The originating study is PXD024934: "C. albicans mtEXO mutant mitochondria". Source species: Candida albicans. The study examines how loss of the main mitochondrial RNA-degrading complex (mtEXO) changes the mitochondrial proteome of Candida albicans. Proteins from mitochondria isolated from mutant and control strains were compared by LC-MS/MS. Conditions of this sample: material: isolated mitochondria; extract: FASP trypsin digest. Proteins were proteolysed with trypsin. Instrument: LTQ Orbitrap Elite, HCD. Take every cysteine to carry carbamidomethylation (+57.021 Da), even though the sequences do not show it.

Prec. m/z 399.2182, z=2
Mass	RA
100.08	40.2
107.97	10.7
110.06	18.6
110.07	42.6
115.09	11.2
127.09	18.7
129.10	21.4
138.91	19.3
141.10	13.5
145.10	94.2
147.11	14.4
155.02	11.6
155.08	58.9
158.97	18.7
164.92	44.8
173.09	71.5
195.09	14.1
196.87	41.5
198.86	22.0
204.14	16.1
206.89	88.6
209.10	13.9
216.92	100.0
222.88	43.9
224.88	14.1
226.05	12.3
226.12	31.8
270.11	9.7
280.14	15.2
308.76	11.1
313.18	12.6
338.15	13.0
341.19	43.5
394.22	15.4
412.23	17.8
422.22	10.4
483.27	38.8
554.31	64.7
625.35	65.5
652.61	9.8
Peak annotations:
110.07 immonium H
129.10 y1-H2O
145.10 a2
147.11 y1
155.08 b2-H2O
173.09 b2
195.09 internal HG
204.14 y2
209.10 internal AH
226.12 b3-H2O
280.14 internal AAH
313.18 y7++
341.19 y3
394.22 y4-H2O
412.23 y4
483.27 y5
554.31 y6
625.35 y7
Rank 1: ATAAAAHGK
Estimated confidence: almost certain
Mods: none; Calculated mass: 796.4192 Da; Intensity explained: 53%; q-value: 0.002; Species: Candida albicans; Precursor neutral mass: 796.422 Da; Specificity: one end was not made by the enzyme